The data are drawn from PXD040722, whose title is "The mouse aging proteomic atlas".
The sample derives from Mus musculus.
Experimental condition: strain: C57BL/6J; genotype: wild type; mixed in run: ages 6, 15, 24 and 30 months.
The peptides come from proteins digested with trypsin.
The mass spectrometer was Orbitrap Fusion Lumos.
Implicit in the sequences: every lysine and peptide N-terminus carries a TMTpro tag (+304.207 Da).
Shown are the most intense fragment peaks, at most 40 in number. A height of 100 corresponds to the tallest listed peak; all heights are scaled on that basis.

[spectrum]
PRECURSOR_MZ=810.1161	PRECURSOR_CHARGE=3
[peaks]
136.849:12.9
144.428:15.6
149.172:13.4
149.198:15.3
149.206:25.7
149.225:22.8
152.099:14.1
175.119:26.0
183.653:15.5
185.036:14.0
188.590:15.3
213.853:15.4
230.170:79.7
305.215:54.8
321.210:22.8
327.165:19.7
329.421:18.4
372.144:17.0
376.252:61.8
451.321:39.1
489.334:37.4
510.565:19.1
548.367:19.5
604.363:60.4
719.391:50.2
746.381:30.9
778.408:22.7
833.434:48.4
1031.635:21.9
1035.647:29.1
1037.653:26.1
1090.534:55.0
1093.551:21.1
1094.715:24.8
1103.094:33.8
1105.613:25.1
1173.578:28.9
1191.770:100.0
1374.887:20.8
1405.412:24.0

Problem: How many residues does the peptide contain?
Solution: The peptide is 13 residues long.

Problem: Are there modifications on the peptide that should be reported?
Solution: Affirmative: oxidation on M8.

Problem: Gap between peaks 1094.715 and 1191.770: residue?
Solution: With a residue mass of 97.053, proline (P) matches the gap of 97.055.

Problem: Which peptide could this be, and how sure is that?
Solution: AIDDNQEM[+15.9949]PPNKK
Match probability: 99%

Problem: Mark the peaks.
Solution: y5 (1191.77), b1 (376.25), b3 (604.36), b7 (1090.53), cleaved tag (305.22), b4 (719.39), b5 (833.43), y1 (451.32), b2 (489.33), b8-CH4SO (1173.58), y4 (1094.72)

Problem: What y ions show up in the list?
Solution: y1, y4 and y5.

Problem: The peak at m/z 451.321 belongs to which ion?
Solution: m/z 451.321 corresponds to y1, i.e. the last residue (K), charge 1+.